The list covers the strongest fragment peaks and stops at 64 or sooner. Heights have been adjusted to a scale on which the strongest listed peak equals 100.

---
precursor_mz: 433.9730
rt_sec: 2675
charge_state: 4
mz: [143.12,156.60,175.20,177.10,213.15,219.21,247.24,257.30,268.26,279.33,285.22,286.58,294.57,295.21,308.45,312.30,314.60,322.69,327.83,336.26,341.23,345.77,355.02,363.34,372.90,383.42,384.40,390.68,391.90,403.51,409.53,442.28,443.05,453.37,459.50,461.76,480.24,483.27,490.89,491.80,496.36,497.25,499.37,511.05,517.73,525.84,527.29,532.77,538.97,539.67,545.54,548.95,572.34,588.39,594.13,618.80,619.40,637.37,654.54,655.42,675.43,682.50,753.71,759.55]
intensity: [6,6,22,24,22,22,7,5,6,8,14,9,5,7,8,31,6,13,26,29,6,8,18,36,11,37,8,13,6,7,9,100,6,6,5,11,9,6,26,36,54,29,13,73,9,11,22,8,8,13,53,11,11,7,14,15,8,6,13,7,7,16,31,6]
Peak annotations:
- 175.20: y1 +R
- 312.30: y2 +H
- 383.42: y3 +A
- 759.55: y6 +DNF
- 461.76: y7++ +Y
- 525.84: y8++ +K
- 618.80: y9++ +W
- 675.43: y10++ +I
- 496.36: y11+++ +H
- 247.24: b2 +VF
- 295.21: y2-NH3
- 219.21: a2
- 545.54: b8++ or y12+++
Top hit: VFHIWKYDNFAHR - very strong, 99%
Modifications: none
Chemical formula: C84H113N23O18
Calculated mass: 1731.8634 Da
Error: -0.3 ppm
Bond coverage: 9 of 12
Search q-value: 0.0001
Neutral mass: 1731.863 Da

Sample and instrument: The sample was obtained from Sus scrofa domesticus. The study characterises the proteomes of boar epididymal spermatozoa, ejaculated spermatozoa and seminal plasma to identify seminal plasma proteins bound to ejaculated sperm. Pooled samples from several boars were separated by SDS-PAGE into 20 gel bands each, and each band was analysed by nanoLC-MS/MS, in technical triplicate for the sperm samples. Sample conditions: strain: Pietrain; material: epididymal spermatozoa; health: mature fertile; fraction: gel band 14; extract: SDS extraction, SDS-PAGE in-gel tryptic digest. Proteins were digested with trypsin. Data were collected with CID fragmentation on LTQ Orbitrap Velos. MS2 resolution: low (0.5 m/z tolerance).